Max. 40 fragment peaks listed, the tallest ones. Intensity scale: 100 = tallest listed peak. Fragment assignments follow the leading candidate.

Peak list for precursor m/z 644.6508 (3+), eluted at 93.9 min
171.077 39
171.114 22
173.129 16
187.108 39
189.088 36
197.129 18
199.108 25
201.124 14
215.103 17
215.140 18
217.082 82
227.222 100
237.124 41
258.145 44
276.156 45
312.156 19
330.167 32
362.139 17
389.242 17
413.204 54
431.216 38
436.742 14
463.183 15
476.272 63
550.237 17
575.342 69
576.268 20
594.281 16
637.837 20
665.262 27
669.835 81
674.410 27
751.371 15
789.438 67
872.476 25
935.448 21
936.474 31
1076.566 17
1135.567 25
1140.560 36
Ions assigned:
276.16 → y2 +EK
389.24 → y3 +I
476.27 → y4 +S
575.34 → y5 +V
674.41 → y6 +V
789.44 → y7 +D
936.47 → y8 +M[Oxidation]
1140.56 → y10 +GF
669.84 → y12^2 +PT
751.37 → y13^2 +Y
217.08 → b2 +TD
330.17 → b3 +I
431.22 → b4 +T
594.28 → b5 +Y
258.15 → y2-H2O
872.48 → y8-CH4SO
1076.57 → y10-CH4SO
637.84 → y12-CH4SO^2
312.16 → b3-H2O
413.20 → b4-H2O
576.27 → b5-H2O
189.09 → a2
171.11 → int. PT-CO
173.13 → int. SI-CO
187.11 → int. VS
197.13 → int. IT-H2O
199.11 → int. PT
201.12 → int. SI
215.10 → int. DV
215.14 → int. IT
362.14 → int. M[Oxidation]DV
550.24 → int. PTGFM[Oxidation]
665.26 → int. PTGFM[Oxidation]D
ID: TDITYPTGFM[Oxidation]DVVSIEK (0.99)
Formula: C86H134N18O30S | Monoisotopic mass: 1930.9234 Da | Error: +3.7 ppm | Share of listed intensity explained: 81% | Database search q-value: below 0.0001 | Protein's organism: Danio rerio | Stretches of unproven order: T1-D2, P6-T7, G8-F9, E16-K17

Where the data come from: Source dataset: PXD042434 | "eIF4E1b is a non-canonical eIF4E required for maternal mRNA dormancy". Source organism: Danio rerio. Proteins were cut into peptides with trypsin. Fragmentation method: HCD.